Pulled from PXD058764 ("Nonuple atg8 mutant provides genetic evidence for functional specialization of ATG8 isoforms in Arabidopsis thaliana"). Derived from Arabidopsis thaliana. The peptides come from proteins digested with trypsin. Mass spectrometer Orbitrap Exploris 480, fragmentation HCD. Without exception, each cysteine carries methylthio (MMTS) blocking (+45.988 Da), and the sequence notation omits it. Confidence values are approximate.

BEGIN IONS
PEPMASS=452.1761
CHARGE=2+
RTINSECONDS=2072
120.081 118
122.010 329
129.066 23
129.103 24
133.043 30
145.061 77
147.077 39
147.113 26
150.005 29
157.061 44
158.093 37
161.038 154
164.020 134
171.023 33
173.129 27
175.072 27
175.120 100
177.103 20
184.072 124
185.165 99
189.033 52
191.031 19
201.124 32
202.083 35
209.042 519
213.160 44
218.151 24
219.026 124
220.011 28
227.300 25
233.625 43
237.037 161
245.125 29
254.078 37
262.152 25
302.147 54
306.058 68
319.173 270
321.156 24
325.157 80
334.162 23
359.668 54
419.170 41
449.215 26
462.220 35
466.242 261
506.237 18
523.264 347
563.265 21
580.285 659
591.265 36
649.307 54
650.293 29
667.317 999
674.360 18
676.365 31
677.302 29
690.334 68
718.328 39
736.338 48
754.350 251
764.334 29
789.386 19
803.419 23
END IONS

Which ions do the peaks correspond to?
y1+ = 175.120, y2+ = 262.152, y3+ = 319.173, y4+ = 466.242, y4++ = 233.625, y5+ = 523.264, y6+ = 580.285, y7+ = 667.317, y7++ = 334.162, y8+ = 754.350, b2+ = 237.037, y1-NH3+ = 158.093, y2-NH3+ = 245.125, y3-NH3+ = 302.147, y4-NH3+ = 449.215, y5-NH3+ = 506.237, y6-NH3+ = 563.265, y7-H2O+ = 649.307, y7-NH3+ = 650.293, y7-H2O++ = 325.157, y8-H2O+ = 736.338, b2-H2O+ = 219.026, b3-H2O+ = 306.058, a1+ = 122.010, a2+ = 209.042, int(SG) = 145.061, int(SS-CO) = 147.077, int(SS-H2O) = 157.061, int(SS) = 175.072, int(SGG-H2O) = 184.072, int(SGG) = 202.083, F immonium = 120.081

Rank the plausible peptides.
CSSGGFGSR
Chance of being right: 99%

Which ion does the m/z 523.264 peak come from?
m/z 523.264 is labelled y5+, which refers to the last 5 residues (GFGSR), charge 1+.

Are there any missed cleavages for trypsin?
The peptide contains none.

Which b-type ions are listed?
b2.

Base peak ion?
Identity of m/z 667.317: y7+ - the last 7 residues (SGGFGSR), charge 1+.